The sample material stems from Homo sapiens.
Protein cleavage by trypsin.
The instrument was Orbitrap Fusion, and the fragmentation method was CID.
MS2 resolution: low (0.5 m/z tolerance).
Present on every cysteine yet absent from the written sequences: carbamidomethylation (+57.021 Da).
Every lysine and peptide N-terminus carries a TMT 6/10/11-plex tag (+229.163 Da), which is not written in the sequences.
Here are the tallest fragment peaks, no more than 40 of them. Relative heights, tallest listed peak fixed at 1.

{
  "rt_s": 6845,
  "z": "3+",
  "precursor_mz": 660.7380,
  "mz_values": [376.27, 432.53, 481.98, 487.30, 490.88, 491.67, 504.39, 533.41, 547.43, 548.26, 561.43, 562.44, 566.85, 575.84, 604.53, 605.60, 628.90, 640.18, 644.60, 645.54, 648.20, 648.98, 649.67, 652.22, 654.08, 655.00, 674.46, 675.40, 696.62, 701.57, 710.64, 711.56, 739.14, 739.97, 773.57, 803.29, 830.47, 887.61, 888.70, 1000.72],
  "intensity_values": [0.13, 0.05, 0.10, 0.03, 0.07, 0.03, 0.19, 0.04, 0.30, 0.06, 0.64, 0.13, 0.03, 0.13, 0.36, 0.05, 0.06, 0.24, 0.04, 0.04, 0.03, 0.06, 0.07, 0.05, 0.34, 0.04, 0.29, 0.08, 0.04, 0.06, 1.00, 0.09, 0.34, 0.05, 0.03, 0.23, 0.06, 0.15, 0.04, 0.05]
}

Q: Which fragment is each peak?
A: [(376.27, "y1 +K"), (504.39, "y2 +Q"), (561.43, "y3 +G"), (674.46, "y4 +L"), (773.57, "y5 +V"), (830.47, "y6 +G"), (887.61, "y7 +G"), (1000.72, "y8 +L"), (490.88, "b8++"), (547.43, "b9++ +L"), (575.84, "b10++ +G"), (604.53, "b11++ +G"), (654.08, "b12++ +V"), (710.64, "b13++ +L"), (739.14, "b14++ +G"), (803.29, "b15++ +Q"), (487.30, "y2-NH3"), (481.98, "b8-H2O++"), (566.85, "b10-H2O++"), (562.44, "y3 iso1"), (675.40, "y4 iso1"), (888.70, "y7 iso1")]

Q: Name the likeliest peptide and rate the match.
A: VGVHTGTVLGGVLGQK
Assignment confidence: 0.99

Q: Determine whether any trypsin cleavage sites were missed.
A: Missed sites: 0.

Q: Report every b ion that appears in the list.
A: b8, b9, b10, b11, b12, b13, b14 and b15.